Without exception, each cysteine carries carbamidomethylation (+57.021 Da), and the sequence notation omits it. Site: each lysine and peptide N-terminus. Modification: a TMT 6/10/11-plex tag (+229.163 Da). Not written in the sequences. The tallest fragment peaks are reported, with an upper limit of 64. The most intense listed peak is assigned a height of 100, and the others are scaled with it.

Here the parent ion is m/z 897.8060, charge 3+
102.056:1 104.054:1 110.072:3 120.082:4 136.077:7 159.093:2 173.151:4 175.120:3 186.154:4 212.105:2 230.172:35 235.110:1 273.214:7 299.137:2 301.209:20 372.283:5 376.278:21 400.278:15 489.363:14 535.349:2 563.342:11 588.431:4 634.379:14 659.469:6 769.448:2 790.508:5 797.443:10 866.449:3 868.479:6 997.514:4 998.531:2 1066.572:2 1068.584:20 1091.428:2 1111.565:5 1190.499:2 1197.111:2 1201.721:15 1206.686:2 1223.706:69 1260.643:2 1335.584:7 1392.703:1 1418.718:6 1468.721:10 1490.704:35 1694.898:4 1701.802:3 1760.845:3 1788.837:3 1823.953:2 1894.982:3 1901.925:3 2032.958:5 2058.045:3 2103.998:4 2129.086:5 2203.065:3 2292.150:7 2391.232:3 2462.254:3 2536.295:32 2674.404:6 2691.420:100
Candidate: AVYAYAENIEDPNSLMAVLK + a sodium ion in place of a proton (+21.982 Da) (site open) [0.90]
From protein: Flavohemoprotein (hmp, P39662)
Taxon: Cupriavidus necator
Measured neutral mass: 2690.396 Da
Assigned peaks: 102.06 -> immonium E; 104.05 -> immonium M; 136.08 -> immonium Y; 212.11 -> internal-PN; 230.17 -> whole tag; 235.11 -> internal-YA; 273.21 -> a1; 299.14 -> internal-PNS; 301.21 -> b1; 372.28 -> a2; 376.28 -> y1; 400.28 -> b2; 489.36 -> y2; 535.35 -> a3; 563.34 -> b3; 588.43 -> y3; 634.38 -> b4; 659.47 -> y4; 769.45 -> a5; 790.51 -> y5; 797.44 -> b5; 868.48 -> b6; 1111.57 -> b8; 1201.72 -> y9; 1490.70 -> b11; 1694.90 -> y13; 1701.80 -> b13; 1760.85 -> a14; 1788.84 -> b14; 1823.95 -> y14; 1894.98 -> y15; 1901.93 -> b15; 2032.96 -> b16; 2058.05 -> y16; 2104.00 -> b17; 2129.09 -> y17; 2203.07 -> b18; 2292.15 -> y18; 2391.23 -> y19; 2691.42 -> parent

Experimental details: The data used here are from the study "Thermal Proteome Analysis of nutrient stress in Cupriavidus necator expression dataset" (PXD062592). The sample was taken from Cupriavidus necator H16. Peptides were generated by digestion with trypsin. For these measurements the instrument was Q Exactive. Fragment m/z values are singly charged equivalents where a charge could be assigned, and as recorded otherwise.